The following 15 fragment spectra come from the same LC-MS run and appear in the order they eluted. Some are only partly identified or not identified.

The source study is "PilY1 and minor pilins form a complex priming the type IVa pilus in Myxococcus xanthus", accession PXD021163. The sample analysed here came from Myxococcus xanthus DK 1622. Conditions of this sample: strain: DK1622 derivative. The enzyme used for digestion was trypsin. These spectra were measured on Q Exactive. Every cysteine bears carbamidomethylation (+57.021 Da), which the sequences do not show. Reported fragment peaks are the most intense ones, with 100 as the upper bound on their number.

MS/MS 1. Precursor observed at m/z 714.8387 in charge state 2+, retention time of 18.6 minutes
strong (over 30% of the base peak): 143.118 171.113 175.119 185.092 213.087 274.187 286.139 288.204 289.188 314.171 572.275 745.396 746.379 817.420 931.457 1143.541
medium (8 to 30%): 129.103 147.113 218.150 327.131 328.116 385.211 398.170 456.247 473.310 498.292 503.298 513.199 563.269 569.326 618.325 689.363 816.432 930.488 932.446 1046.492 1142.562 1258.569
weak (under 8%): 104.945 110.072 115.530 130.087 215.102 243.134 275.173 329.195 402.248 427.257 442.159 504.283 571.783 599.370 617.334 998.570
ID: no confident match

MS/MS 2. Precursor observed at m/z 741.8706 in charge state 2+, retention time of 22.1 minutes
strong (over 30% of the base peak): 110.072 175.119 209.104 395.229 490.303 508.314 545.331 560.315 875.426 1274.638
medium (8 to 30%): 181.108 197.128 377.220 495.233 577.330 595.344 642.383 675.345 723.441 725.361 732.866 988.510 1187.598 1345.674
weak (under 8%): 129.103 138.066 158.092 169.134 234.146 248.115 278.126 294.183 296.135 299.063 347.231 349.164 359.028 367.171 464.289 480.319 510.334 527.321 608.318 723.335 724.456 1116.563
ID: no confident match

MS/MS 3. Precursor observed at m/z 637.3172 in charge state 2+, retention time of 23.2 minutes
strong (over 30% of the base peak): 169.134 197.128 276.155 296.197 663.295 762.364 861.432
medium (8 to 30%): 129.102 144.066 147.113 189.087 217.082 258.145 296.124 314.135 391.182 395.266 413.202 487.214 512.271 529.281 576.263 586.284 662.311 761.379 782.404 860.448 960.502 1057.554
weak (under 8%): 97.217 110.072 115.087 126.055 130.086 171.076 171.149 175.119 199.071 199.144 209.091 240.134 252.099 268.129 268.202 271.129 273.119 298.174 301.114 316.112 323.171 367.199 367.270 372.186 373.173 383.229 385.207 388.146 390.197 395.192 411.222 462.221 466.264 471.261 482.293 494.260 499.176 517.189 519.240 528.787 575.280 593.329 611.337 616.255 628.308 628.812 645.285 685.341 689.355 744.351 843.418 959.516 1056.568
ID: no reliable match

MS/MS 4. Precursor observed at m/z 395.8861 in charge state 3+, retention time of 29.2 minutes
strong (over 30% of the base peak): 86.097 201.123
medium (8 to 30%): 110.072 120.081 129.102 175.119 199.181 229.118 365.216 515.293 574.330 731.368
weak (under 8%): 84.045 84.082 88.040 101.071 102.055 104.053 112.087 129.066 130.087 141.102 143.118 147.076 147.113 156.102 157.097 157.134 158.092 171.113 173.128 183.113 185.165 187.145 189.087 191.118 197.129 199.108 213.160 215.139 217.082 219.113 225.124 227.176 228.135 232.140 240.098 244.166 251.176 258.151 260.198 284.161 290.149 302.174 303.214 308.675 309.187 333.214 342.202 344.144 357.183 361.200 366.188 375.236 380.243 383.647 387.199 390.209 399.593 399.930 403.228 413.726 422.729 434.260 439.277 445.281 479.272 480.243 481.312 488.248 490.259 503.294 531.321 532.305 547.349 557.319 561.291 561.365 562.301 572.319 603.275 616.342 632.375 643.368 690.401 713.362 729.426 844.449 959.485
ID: unassigned
Several fragments fit a peptide of similar m/z: AGVIDPTKVER (3+, m/z 395.56): b2 129.066, y1 175.119, b3 228.135, y3 403.228, y4 531.321, y5 632.375, y6 729.426, y7 844.449

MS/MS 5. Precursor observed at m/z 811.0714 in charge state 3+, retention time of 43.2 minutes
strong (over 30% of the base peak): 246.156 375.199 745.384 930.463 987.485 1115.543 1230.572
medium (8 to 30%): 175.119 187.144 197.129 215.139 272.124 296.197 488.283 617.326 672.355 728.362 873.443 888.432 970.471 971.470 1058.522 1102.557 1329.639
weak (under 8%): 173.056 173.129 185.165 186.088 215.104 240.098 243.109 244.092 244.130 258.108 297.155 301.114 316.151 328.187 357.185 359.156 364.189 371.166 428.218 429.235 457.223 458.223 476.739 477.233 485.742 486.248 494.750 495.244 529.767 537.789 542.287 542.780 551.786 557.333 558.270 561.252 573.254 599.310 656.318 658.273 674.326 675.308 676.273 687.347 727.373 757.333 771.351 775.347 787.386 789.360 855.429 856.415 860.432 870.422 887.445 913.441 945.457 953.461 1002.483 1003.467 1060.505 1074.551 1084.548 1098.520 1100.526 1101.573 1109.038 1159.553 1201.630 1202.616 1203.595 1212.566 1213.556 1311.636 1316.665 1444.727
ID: no confident match
Several fragments fit a peptide of similar m/z: ITVDKDNTTIVDGAGGQQEIEAR (3+, m/z 810.74): y1 175.119, b2 215.139, y2 246.156, y3 375.199, b4 429.235, y4 488.283, b5 557.333, y5 617.326, b6 672.355, y6 745.384, y7 873.443, b8 887.445, y8 930.463, y9 987.485, y10 1058.522, b10 1101.573, y11 1115.543, y12 1230.572, y13 1329.639

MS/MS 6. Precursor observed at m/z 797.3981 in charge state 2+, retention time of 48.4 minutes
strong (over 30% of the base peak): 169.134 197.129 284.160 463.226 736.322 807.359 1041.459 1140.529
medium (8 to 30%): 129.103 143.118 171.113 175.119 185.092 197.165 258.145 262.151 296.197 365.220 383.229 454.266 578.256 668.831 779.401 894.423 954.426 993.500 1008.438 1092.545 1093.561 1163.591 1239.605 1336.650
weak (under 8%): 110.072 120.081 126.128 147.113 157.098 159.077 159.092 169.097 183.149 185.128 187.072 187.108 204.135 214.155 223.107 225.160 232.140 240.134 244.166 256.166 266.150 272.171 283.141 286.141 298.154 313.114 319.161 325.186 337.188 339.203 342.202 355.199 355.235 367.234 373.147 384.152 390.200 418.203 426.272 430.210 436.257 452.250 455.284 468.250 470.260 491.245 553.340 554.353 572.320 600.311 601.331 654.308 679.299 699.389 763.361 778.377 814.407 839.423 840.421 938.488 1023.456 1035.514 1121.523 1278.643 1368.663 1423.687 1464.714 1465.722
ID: not identified

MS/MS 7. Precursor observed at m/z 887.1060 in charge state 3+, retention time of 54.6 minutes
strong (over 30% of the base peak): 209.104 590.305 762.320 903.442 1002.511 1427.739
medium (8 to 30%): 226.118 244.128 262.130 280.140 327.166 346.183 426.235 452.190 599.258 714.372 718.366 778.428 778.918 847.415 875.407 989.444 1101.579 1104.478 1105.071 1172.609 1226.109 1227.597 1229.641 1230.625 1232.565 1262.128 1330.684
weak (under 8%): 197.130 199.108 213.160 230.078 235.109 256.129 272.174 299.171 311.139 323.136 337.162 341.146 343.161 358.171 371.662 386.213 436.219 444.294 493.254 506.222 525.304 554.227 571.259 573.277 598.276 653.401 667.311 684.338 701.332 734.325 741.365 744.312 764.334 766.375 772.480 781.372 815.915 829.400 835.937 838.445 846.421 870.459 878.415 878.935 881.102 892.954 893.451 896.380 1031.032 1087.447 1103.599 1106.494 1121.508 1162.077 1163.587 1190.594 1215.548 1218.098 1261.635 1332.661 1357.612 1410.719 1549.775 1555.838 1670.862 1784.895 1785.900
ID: no peptide assigned

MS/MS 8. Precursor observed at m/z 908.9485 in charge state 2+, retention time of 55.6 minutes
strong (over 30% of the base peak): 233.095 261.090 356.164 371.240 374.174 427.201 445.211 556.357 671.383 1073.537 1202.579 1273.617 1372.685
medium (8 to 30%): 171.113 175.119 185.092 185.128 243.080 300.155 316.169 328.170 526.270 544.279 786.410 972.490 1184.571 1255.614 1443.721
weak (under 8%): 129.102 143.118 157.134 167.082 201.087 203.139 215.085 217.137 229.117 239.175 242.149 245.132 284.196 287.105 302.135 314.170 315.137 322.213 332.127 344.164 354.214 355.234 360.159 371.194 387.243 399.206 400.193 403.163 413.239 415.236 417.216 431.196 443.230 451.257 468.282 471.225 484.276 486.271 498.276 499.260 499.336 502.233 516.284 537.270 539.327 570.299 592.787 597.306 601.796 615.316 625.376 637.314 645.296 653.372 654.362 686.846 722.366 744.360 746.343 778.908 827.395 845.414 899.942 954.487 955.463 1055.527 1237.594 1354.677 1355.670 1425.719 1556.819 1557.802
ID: no reliable match

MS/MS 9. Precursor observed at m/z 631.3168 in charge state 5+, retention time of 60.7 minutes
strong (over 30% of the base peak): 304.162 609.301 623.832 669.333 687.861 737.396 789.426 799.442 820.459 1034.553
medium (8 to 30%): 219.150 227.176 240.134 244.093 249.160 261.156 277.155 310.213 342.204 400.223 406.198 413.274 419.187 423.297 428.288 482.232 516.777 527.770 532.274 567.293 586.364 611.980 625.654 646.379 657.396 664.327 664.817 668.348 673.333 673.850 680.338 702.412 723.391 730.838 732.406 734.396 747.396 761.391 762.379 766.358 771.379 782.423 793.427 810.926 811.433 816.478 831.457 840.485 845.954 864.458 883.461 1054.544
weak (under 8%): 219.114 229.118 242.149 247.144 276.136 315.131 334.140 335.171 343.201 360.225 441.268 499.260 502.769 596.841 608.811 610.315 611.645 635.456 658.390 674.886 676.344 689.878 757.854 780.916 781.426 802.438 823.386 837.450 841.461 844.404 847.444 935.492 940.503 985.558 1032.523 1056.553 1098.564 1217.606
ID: unknown

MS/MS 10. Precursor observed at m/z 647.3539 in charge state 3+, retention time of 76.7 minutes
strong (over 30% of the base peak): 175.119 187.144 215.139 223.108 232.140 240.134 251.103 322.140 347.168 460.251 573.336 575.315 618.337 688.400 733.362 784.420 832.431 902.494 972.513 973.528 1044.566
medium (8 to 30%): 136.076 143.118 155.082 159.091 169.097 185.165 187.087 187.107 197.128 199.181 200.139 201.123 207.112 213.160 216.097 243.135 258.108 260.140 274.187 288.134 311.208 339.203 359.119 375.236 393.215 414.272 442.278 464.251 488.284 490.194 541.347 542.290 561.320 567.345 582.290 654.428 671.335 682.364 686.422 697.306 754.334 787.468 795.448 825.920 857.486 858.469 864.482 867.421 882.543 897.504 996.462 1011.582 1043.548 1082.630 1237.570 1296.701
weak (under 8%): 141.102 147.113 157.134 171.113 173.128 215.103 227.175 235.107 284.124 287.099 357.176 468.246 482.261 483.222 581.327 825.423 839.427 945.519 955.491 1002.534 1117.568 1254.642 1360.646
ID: not identified
Several fragments fit a peptide of similar m/z: EIPAAVGGEDGIVDGWTVR (3+, m/z 647.66): y1 175.119, b2 243.135, y2 274.187, y3 375.236, b5 482.261, b6 581.327, y5 618.337, y6 733.362, y7 832.431, y8 945.519, b11 996.462, y9 1002.534, y10 1117.568, y13 1360.646

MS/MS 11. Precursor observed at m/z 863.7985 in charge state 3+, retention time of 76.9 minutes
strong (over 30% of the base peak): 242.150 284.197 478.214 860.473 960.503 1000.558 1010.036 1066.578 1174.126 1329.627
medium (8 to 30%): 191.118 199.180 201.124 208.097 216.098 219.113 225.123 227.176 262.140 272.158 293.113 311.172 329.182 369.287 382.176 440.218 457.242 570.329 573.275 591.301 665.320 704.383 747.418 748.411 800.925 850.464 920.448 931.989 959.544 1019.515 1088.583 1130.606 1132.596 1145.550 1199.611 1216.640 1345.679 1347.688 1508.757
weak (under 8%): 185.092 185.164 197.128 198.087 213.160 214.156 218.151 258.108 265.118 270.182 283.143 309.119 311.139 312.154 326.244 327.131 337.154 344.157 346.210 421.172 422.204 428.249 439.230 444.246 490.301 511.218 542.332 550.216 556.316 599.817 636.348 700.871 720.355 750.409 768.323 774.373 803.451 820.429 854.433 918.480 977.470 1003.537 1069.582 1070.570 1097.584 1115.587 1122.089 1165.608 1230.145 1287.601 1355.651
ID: no peptide assigned
Several fragments fit a peptide of similar m/z: AFYEQEVGVLISEDK (2+, m/z 863.93): b2 219.113, y2 262.140, b3 382.176, y4 478.214, b4 511.218, y5 591.301, y6 704.383, b6 768.323, y7 803.451, y8 860.473, y9 959.544, y10 1088.583, y11 1216.640, y12 1345.679, y13 1508.757

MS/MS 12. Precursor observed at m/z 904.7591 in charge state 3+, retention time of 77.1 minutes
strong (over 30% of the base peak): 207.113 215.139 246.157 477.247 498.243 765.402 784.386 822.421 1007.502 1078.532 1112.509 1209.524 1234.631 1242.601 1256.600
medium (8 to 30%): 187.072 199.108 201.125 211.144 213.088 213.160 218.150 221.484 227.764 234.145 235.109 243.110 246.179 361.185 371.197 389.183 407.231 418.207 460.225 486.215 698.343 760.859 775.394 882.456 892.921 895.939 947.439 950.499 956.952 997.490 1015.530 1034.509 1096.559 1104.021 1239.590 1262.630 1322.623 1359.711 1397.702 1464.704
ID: no peptide assigned

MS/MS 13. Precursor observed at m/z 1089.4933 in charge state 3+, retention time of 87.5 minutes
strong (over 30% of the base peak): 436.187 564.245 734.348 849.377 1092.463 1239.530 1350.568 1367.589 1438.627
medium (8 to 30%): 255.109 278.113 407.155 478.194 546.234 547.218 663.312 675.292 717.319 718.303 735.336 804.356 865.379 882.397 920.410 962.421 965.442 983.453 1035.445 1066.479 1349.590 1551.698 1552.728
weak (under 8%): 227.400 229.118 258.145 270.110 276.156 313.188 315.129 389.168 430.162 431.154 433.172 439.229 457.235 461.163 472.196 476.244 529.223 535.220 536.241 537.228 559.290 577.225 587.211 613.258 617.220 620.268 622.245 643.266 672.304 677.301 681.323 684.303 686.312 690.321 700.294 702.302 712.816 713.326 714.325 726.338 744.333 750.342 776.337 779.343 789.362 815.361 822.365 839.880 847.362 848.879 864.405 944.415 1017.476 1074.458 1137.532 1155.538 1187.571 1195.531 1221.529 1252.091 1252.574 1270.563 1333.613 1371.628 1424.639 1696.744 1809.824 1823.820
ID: unknown

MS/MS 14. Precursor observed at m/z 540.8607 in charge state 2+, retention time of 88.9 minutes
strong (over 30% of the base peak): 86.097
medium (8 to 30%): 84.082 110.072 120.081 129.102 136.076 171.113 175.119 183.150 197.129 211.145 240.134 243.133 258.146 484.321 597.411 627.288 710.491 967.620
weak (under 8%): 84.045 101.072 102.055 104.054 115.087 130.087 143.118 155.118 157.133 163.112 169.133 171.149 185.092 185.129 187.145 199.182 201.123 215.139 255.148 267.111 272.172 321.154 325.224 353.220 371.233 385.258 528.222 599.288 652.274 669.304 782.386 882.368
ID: IGSLLLVLPR
Confidence: good
Assignments:
y1: 175.119
y2: 272.172
y3: 385.258
y5: 597.411
y6: 710.491
y9: 967.620
b2: 171.113
b3: 258.146
b4: 371.233
b5: 484.321
y2-NH3: 255.148
b3-H2O: 240.134
b4-H2O: 353.220
a2: 143.118
internal LP-CO: 183.150
internal SL: 201.123
internal LP: 211.145
Imm-L/I: 86.097

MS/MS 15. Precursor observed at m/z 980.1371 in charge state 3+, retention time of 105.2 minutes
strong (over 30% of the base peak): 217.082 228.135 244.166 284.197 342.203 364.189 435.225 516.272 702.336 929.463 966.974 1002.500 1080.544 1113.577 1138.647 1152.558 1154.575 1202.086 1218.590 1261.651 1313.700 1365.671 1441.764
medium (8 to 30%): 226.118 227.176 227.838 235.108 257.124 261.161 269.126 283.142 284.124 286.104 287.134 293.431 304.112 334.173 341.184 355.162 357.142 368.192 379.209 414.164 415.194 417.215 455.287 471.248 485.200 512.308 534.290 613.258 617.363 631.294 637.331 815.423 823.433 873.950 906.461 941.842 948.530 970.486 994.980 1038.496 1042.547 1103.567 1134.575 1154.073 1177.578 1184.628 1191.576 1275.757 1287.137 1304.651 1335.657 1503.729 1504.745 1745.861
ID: no confident match
Several fragments fit a peptide of similar m/z: TVYAVVNLSDLEQHFDAGATADVETLR (3+, m/z 978.82): b3 364.189, b4 435.225, b5 534.290, y5 617.363, y11 1103.567, y12 1218.590, y13 1365.671